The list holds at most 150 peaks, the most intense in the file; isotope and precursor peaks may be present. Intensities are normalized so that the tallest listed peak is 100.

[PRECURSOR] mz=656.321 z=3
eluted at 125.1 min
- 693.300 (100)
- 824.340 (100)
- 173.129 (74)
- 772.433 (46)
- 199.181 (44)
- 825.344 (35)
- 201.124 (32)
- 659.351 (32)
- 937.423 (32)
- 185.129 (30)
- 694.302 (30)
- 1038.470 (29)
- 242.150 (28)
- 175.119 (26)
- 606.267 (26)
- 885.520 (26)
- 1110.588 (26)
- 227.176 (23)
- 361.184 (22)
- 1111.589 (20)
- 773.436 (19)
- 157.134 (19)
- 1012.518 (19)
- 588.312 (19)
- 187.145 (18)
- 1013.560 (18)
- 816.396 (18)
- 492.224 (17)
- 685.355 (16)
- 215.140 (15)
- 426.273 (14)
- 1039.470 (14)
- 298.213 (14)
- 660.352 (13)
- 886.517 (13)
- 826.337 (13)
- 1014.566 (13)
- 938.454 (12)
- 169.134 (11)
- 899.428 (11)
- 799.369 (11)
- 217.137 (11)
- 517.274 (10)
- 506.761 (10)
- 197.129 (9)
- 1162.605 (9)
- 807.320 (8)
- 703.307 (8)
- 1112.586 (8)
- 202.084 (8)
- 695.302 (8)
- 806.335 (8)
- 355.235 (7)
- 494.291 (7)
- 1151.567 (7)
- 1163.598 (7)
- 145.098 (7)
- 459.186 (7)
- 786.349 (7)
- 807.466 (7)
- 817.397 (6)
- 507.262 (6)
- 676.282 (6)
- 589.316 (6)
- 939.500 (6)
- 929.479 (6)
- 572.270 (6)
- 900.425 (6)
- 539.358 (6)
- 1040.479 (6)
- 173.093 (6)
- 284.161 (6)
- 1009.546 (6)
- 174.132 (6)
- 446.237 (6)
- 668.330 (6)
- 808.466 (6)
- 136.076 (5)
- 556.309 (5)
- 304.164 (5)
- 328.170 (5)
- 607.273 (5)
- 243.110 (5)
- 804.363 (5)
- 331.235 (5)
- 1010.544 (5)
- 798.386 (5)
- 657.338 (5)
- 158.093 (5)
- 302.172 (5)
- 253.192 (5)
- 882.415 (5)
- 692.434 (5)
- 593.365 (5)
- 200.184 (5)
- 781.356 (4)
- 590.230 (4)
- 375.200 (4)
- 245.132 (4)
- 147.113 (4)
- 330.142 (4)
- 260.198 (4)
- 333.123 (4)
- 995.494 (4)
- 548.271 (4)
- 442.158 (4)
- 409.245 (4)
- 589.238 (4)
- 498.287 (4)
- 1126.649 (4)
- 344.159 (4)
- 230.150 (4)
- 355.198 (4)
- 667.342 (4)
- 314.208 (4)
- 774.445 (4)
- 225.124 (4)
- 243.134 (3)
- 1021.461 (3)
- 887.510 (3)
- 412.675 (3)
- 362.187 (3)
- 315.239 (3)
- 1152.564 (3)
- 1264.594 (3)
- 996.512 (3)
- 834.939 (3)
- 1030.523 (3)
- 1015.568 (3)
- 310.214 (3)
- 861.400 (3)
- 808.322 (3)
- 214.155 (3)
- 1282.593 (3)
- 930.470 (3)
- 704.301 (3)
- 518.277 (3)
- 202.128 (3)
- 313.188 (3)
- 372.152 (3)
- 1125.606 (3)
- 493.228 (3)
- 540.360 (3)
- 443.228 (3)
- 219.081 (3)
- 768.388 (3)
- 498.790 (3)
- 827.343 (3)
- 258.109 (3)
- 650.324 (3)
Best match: ILSNQEMLTLMSNMGER
Est. probability: 0.99
Mods: none
Monoisotopic mass: 1965.9322 Da
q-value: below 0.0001
From protein: Synaptonemal complex protein 2 (Sycp2, Q9CUU3)
Taxon: Mus musculus
Observed mass: 1965.941 Da
Order not fixed by the main ion series: N4-Q5
Peak identities:
158.093 y1-NH3+
173.129 internal-LS-CO
174.132 internal-LS-CO M+1
175.119 y1+
187.145 internal-LT-CO
197.129 internal-LT-H2O
199.181 a2+
200.184 a2+ M+1
201.124 internal-LS
202.084 internal-SN
202.128 internal-LS M+1
215.140 internal-LT
217.137 internal-ML-CO
219.081 internal-MS
227.176 b2+
243.110 internal-NQ
245.132 internal-ML
258.109 internal-QE
304.164 y2+
314.208 b3+
330.142 internal-SNQ
333.123 internal-MSN
344.159 y3-NH3+
361.184 y3+
362.187 y3+ M+1
372.152 internal-NQE
412.675 y7++
443.228 internal-LSNQ
459.186 internal-SNQE
492.224 y4+
493.228 y4+ M+1
556.309 b5+
589.238 y5-NH3+
606.267 y5+
607.273 y5+ M+1
667.342 b6-H2O+
668.330 b6-NH3+
685.355 b6+
693.300 y6+
694.302 y6+ M+1
695.302 y6+ M+2
798.386 b7-H2O+
799.369 b7-NH3+
806.335 y7-H2O+
807.320 y7-NH3+
808.322 y7-NH3+ M+1
816.396 b7+
817.397 b7+ M+1
824.340 y7+
825.344 y7+ M+1
929.479 b8+
937.423 y8+
1012.518 b9-H2O+
1030.523 b9+
1038.470 y9+
1039.470 y9+ M+1
1040.479 y9+ M+2
1125.606 b10-H2O+
1151.567 y10+
1152.564 y10+ M+1
1264.594 y11-H2O+
1282.593 y11+

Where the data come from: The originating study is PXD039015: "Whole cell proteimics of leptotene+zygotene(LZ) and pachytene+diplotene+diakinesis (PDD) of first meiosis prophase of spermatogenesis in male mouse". Taxon: Mus musculus. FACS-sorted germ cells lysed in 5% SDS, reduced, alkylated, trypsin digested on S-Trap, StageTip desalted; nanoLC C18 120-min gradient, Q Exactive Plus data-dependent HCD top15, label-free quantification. Digestion protease: trypsin. Precursors were fragmented using HCD; instrument: Q Exactive Plus.